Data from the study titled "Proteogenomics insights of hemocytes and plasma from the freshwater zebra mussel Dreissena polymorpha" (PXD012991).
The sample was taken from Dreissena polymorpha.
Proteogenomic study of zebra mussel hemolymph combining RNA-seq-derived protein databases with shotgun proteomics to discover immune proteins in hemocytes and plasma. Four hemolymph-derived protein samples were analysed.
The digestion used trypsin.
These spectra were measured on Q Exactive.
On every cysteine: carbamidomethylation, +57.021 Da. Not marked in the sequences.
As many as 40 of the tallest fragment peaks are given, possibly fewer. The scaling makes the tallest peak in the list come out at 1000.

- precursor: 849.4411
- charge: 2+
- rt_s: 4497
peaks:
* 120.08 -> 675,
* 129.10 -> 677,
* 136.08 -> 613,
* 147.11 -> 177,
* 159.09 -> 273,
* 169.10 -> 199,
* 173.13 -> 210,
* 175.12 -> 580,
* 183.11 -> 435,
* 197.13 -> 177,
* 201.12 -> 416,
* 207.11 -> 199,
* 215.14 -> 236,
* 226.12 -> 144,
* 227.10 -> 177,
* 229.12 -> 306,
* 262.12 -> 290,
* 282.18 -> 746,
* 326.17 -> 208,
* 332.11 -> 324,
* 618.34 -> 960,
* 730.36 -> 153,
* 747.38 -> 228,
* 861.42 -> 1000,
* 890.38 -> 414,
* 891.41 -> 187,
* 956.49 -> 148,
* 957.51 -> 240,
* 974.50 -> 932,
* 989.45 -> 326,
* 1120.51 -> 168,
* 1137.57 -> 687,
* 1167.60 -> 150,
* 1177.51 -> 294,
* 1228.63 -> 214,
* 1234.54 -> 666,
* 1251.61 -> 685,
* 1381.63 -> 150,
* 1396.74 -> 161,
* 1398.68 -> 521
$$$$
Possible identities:
1. VTVFNYINEPQFAR (90%)
Chemical formula: C79H116N20O22 | Error: +6.1 ppm | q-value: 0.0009 | Protein match: NTR domain-containing protein (DPMN_128611, A0A9D4JWL6) | Taxon: Dreissena polymorpha
Fragment ions: F immonium at 120.08, Y immonium at 136.08, a2 at 173.13, y1 at 175.12, b2-H2O at 183.11, b2 at 201.12, internal-PQ at 226.12, internal-EP at 227.10, internal-FN at 262.12, b3-H2O at 282.18, y5 at 618.34, y6-NH3 at 730.36, y6 at 747.38, y7 at 861.42, y8-H2O at 956.49, y8 at 974.50, y9 at 1137.57, y10 at 1251.61, y11 at 1398.68